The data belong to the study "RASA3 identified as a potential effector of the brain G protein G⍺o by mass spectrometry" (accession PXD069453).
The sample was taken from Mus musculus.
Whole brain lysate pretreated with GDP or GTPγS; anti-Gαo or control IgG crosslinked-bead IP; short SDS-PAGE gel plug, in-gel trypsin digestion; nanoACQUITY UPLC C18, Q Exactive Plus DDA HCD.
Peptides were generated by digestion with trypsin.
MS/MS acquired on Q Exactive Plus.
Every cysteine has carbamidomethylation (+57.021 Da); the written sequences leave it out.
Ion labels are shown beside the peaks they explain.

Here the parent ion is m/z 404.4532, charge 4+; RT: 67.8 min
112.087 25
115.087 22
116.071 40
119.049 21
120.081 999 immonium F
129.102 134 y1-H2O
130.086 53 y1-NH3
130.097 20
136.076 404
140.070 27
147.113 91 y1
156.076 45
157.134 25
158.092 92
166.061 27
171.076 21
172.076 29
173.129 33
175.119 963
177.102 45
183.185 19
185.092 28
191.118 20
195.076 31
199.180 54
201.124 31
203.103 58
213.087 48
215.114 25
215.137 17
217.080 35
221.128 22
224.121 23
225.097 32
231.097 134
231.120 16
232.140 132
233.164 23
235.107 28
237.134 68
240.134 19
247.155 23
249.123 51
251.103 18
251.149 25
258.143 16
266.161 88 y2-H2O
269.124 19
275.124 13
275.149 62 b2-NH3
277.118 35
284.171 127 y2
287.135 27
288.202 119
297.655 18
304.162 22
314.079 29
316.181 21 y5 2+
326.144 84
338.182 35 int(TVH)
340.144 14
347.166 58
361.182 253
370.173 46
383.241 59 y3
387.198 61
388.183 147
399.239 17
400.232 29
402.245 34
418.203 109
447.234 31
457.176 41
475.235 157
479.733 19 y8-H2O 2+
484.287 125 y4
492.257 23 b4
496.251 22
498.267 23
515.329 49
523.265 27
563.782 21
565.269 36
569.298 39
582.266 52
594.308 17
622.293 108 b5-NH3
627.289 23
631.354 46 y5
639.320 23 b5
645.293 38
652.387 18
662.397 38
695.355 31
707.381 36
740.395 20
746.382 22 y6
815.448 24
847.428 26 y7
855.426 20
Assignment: (+26.02)-KHEAFETDFTVHK
Confidence: 55%
Also possible: anything else [45%]